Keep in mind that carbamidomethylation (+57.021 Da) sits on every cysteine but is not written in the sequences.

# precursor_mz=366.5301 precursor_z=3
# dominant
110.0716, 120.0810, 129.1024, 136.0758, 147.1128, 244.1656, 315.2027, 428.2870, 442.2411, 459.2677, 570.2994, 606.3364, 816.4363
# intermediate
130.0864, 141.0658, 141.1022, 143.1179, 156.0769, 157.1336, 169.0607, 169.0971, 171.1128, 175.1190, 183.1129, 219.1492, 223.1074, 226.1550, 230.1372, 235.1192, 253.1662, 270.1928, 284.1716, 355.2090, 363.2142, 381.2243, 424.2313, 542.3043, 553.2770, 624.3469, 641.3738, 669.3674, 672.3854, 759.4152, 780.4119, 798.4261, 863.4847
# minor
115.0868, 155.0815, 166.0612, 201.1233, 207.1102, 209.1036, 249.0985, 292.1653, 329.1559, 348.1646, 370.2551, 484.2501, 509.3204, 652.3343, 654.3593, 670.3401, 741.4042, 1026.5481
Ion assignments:
mz,ion
110.07,imm(H)
129.10,y1-H2O
130.09,y1-NH3
136.08,imm(Y)
141.07,a2
147.11,y1
169.06,b2
284.17,y2
363.21,y3-H2O
381.22,y3
509.32,y4
672.39,y5
741.40,y6-H2O
759.42,y6
798.43,y7-H2O
816.44,y7
Candidate: (pyro)-QGLGSYKPHK, probability 99%
Modified residues: cyclisation to pyroglutamate on the N-terminus
Formula: C50H76N14O14
Calculated mass: 1096.5665 Da
Precursor error: +1.8 ppm
Share of listed intensity explained: 30%
Bond coverage: 8 of 9

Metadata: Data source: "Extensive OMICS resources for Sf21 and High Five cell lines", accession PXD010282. Organisms in this study: Spodoptera frugiperda and Trichoplusia ni. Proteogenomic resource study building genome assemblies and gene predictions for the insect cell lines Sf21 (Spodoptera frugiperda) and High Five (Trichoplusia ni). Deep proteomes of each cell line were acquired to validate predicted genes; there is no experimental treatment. Sample details: strain: Sf21; material: cells; extract: tryptic peptides, high pH reversed-phase prefractionated; method: MaxQuant Andromeda peak list, HCD FTMS. The digesting enzyme was trypsin. Fragment peaks have been charge-reduced to 1+ wherever their charge could be determined.